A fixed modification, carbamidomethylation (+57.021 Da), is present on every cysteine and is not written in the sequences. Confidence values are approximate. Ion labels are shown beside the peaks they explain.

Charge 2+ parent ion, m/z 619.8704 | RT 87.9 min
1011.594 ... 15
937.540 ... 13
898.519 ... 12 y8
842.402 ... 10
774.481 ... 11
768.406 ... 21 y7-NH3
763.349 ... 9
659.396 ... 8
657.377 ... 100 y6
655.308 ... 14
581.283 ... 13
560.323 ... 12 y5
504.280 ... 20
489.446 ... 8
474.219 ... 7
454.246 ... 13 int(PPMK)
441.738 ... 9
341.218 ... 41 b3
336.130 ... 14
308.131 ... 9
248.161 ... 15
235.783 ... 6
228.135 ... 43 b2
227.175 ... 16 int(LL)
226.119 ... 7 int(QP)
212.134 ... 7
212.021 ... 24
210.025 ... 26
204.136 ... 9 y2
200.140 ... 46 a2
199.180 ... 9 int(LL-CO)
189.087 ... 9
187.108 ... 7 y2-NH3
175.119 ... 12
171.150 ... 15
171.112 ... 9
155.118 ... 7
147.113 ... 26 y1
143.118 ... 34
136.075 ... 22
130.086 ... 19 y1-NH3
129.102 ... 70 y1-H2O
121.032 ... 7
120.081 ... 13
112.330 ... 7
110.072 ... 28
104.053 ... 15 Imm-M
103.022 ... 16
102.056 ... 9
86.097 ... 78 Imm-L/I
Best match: NLLLQPPMKGK (prob. 99%)
Modified residues: none; Elemental formula: C56H99N15O14S; Monoisotopic mass: 1237.7217 Da; Precursor error: +3.7 ppm; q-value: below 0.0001; Order not fixed by the main ion series: N1-L2, L4-Q5, P7-K9

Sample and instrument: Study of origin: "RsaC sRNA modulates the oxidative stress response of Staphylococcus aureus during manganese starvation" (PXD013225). The biological source of the sample is Staphylococcus aureus. Sample conditions: material: cytoplasmic proteins; method: label-free nanoLC-MS/MS. The digest was prepared with trypsin.